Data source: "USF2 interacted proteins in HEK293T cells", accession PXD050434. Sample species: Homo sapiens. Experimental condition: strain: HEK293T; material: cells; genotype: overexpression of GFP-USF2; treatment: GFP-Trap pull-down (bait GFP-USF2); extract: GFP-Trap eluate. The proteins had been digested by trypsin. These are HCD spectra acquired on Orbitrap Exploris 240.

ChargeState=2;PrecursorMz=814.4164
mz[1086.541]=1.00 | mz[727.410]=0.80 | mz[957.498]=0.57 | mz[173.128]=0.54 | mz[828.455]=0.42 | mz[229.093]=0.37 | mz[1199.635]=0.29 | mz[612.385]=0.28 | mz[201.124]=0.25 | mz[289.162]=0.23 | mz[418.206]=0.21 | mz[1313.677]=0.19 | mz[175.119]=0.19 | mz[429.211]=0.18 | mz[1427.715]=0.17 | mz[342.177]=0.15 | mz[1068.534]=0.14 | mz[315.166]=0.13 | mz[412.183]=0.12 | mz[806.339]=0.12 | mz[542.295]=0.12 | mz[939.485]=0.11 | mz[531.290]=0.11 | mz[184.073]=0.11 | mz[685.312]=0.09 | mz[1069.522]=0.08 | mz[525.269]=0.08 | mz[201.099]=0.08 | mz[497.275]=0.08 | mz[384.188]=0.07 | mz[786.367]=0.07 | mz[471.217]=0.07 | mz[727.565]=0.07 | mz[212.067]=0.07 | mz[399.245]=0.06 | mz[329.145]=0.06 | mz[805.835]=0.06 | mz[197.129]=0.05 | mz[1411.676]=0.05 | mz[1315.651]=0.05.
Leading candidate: TVNNLEETPVIENR, confident
Chemical formula: C68H114N20O26; Mass error: -1.9 ppm; Explained intensity: 84%; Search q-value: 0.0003; Source protein: Pericentriolar material 1 protein (PCM1, Q15154); Residues whose order the peaks leave open: T1-V2, P9-V10
Matched peaks: 173.128 [a(2)+]; 175.119 [y(1)+]; 197.129 [internal PV]; 201.099 [internal NN-CO]; 201.124 [b(2)+]; 229.093 [internal NN]; 289.162 [y(2)+]; 315.166 [b(3)+]; 342.177 [internal NNL]; 412.183 [b(4)-NH3+]; 418.206 [y(3)+]; 429.211 [b(4)+]; 471.217 [internal NNLE]; 525.269 [b(5)-NH3+]; 531.290 [y(4)+]; 542.295 [b(5)+]; 727.410 [y(6)+]; 828.455 [y(7)+]; 939.485 [y(8)-H2O+]; 957.498 [y(8)+]; 1068.534 [y(9)-H2O+]; 1069.522 [y(9)-NH3+]; 1086.541 [y(9)+]; 1199.635 [y(10)+]; 1313.677 [y(11)+]; 1427.715 [y(12)+]